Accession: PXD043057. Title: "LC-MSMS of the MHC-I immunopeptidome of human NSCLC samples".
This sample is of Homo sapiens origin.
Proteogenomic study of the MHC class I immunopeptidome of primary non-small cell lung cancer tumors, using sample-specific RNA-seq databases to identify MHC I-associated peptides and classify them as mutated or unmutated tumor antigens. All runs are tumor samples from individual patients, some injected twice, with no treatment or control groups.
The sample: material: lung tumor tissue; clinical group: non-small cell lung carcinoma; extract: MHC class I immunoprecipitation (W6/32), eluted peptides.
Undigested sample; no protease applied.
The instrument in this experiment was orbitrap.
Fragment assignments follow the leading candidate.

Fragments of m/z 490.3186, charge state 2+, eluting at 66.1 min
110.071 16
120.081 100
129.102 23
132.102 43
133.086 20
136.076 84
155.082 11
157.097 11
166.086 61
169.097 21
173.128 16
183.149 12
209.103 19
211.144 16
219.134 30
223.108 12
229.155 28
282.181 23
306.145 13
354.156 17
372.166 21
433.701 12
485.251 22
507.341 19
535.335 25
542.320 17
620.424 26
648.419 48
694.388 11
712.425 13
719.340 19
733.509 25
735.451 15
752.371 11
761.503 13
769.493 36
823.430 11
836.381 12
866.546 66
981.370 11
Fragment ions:
* 132.102 = y1
* 219.134 = y2
* 769.493 = y7
* 866.546 = y8
* 211.144 = b2
* 282.181 = b3
* 648.419 = b6
* 761.503 = b7
* 183.149 = a2
* 620.424 = a6
* 733.509 = a7
* 535.335 = int. PAPLR
Match: LPAPLRISL, strong, 95%
Chemical formula: C46H82N12O11
Calculated monoisotopic mass: 978.6226 Da
Precursor mass error: +0.0 ppm
Backbone bonds with an ion: 6 of 8
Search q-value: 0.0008
Protein: Probable G-protein coupled receptor 45 (GPR45, Q9Y5Y3)
Neutral mass: 978.623 Da